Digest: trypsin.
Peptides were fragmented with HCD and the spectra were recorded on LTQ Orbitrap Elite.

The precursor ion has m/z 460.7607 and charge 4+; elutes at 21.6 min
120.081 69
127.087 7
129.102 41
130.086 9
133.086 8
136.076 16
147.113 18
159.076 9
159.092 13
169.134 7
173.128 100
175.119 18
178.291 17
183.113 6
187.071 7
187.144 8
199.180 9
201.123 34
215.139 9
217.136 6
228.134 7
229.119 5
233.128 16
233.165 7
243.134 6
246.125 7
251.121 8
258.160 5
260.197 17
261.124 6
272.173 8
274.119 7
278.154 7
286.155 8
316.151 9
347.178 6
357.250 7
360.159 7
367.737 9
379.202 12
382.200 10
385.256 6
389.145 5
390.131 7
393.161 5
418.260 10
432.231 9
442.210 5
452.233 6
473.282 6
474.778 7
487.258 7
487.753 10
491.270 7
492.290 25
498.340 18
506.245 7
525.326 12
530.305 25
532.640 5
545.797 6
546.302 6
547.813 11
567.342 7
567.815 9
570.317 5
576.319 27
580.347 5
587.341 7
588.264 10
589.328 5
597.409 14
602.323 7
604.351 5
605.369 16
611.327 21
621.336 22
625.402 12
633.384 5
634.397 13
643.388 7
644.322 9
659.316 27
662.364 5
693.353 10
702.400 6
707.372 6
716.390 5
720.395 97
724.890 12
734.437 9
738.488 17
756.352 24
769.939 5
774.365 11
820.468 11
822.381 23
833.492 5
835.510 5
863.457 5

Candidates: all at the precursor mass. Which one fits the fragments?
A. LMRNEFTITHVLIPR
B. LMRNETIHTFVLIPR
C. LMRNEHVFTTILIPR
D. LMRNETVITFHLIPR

LMRNEFTITHVLIPR, option A. Series b and y, matched ions: 14 for A, 10 for B, 9 for C and 9 for D.

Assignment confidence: 0.99
Peak assignments:
720.40 → y12(2+)
120.08 → F immonium
201.12 → b3(2+)
576.32 → y14(3+)
498.34 → y4
175.12 → y1
597.41 → y5
525.33 → y9(2+)
774.37 → b6-NH3
418.26 → y7(2+)
367.74 → y6(2+)
644.32 → b5
272.17 → y2
217.14 → a2
385.26 → y3
532.64 → y13(3+)
835.51 → y7